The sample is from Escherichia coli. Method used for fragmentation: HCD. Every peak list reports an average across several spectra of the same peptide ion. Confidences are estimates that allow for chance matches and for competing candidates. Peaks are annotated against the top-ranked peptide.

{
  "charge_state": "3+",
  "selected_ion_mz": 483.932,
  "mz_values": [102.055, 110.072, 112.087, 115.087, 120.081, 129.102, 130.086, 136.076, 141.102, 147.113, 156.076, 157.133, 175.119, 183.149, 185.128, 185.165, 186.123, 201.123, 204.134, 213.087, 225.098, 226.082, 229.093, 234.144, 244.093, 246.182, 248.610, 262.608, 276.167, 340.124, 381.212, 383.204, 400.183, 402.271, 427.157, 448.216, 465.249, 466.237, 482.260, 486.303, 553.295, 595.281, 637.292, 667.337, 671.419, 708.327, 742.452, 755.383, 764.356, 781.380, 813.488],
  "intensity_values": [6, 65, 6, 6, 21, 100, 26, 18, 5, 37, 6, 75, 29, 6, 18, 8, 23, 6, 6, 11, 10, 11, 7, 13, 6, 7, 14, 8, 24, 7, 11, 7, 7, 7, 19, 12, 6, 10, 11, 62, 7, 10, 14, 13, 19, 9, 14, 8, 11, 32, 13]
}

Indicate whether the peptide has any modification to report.
Modifications to report: none.

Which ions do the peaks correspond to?
imm(H) = 110.072 | imm(R-NH3) = 112.087 | y1+ = 175.119 | y3-H2O++ = 186.123 | b2+ = 225.098 | b5++ = 262.608 | y2+ = 276.167 | b3+ = 340.124 | b4+ = 427.157 | y4+ = 486.303 | b6+ = 637.292 | y6+ = 671.419 | b7+ = 708.327 | y7+ = 742.452 | y8+ = 813.488

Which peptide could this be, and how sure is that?
HSDSPLAAGKPLTR
Estimated probability: 0.99

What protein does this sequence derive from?
Probable zinc protease PqqL (pqqL, P31828), residues 729 to 742.